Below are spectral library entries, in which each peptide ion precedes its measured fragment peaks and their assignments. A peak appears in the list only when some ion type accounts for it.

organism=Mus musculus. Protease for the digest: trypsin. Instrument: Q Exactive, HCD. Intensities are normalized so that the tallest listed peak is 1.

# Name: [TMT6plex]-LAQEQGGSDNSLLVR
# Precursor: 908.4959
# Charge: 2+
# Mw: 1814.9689
# Peak m/z,Relative intensity,label
112.087,0.029,Imm-R-NH3
158.092,0.071,y1-NH3
175.119,0.285,y1
200.103,0.027,int AQ
202.083,0.030,int NS
230.171,1.000,tag ion
257.161,0.029,y2-NH3
274.188,0.041,y2
315.167,0.049,int NSL
315.260,0.305,a1
343.254,0.452,b1
370.246,0.032,y3-NH3
386.297,0.046,a2
387.271,0.039,y3
414.292,0.245,b2
514.356,0.065,a3
542.351,0.196,b3
587.388,0.026,y5
643.398,0.073,a4
671.392,0.173,b4
684.404,0.047,y6-NH3
701.431,0.323,y6
771.455,0.031,a5
799.451,0.096,b5
856.474,0.050,b6
899.983,0.035,precursor-NH3^2
900.482,0.052,precursor-NH3^2 isotope
913.494,0.033,b7
1000.520,0.031,b8
1017.533,0.074,y10
1115.556,0.074,b9
1128.572,0.044,y11-NH3
1145.590,0.032,y11
1274.635,0.032,y12
1275.635,0.033,y12 isotope
1316.630,0.030,b11
1473.727,0.075,y14
ID confidence: confident, 99%

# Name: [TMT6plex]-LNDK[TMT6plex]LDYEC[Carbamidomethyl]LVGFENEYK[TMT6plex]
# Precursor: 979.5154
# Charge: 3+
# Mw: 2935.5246
# Peak m/z,Relative intensity,label
120.081,0.129,Imm-F
136.076,0.046,Imm-Y
226.083,0.034,int EN-H2O
230.170,0.749,tag ion
244.093,0.022,int EN
315.260,0.080,a1
343.254,0.116,b1
376.276,0.398,y1
457.297,0.049,b2
465.295,0.083,b4^2
521.837,0.056,b5^2
539.340,0.353,y2
570.839,0.023,b6-NH3^2
572.325,0.375,b3
579.351,1.000,b6^2
586.377,0.091,int DK[TMT6plex]L
650.371,0.045,y3-H2O
660.882,0.095,b7^2
668.383,0.094,y3
725.403,0.211,b8^2
765.397,0.024,y4-NH3
782.425,0.159,y4
796.909,0.029,b9-NH3^2
797.409,0.033,b9-NH3^2 isotope
805.419,0.344,b9^2
861.961,0.140,b10^2
893.456,0.043,y5-H2O
911.476,0.127,y5
940.004,0.056,b12^2
1058.536,0.046,y6
1098.535,0.024,y7-NH3
1115.558,0.218,y7
1157.692,0.044,b6
1214.626,0.058,y8
1215.628,0.058,y8 isotope
ID confidence: confident, 99%

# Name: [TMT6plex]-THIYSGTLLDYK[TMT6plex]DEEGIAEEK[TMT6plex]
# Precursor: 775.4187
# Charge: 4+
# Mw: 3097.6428
# Peak m/z,Relative intensity,label
102.055,0.057,Imm-E
110.072,0.087,Imm-H
136.076,0.454,Imm-Y
173.092,0.088,int AE-CO
201.087,0.075,int AE
230.170,0.587,tag ion
234.641,0.043,b2^2
251.102,0.072,int YS
291.184,0.163,b3^2
331.217,0.135,b1
372.715,0.191,b4^2
376.275,0.657,y1
407.226,0.112,b5-H2O^2
416.231,0.115,b5^2
435.737,0.146,b6-H2O^2
440.281,0.124,a2
444.742,0.121,b6^2
450.266,0.085,b2-H2O
468.276,1.000,b2
473.292,0.043,int K[TMT6plex]D
486.261,0.935,b7-H2O^2
487.307,0.084,y2-H2O
495.266,0.131,b7^2
505.318,0.471,y2
542.803,0.084,b8-H2O^2
553.366,0.130,a3
581.360,0.574,b3
616.349,0.079,y3-H2O
634.360,0.293,y3
636.355,0.143,int DYK[TMT6plex]
705.397,0.413,y4
744.422,0.164,b4
751.380,0.051,int DYK[TMT6plex]D
831.456,0.040,b5
875.501,0.080,y6
884.972,0.111,y11^2
942.483,0.078,y12^2
971.515,0.088,b7-H2O
989.522,0.045,b7
999.029,0.052,y13^2
ID confidence: confident, 99%

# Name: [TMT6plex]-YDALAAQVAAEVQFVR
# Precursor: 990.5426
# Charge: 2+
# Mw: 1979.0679
# Peak m/z,Relative intensity,label
112.087,0.038,Imm-R-NH3
120.081,0.153,Imm-F
136.076,0.078,Imm-Y
158.093,0.067,y1-NH3
175.119,0.232,y1
200.103,0.045,int AQ
201.087,0.046,int AE
228.135,0.056,int QV
230.171,1.000,tag ion
257.161,0.047,y2-NH3
300.156,0.035,int DAL
365.239,0.139,a1
371.193,0.053,int DALA
375.203,0.044,int VQF
393.234,0.142,b1
421.256,0.041,y3
508.261,0.867,b2
551.303,0.087,a3
579.298,0.453,b3
648.383,0.181,y5
664.387,0.095,a4
692.382,0.319,b4
763.419,0.286,b5
834.456,0.148,b6
919.501,0.096,y8
962.514,0.140,b7
1018.573,0.082,y9
1061.586,0.064,b8
1132.619,0.037,b9
1133.623,0.040,b9 isotope
1217.671,0.083,y11
1218.671,0.102,y11 isotope
1288.704,0.088,y12
1289.707,0.103,y12 isotope
1401.788,0.056,y13
1472.824,0.090,y14
1473.828,0.095,y14 isotope
ID confidence: confident, 99%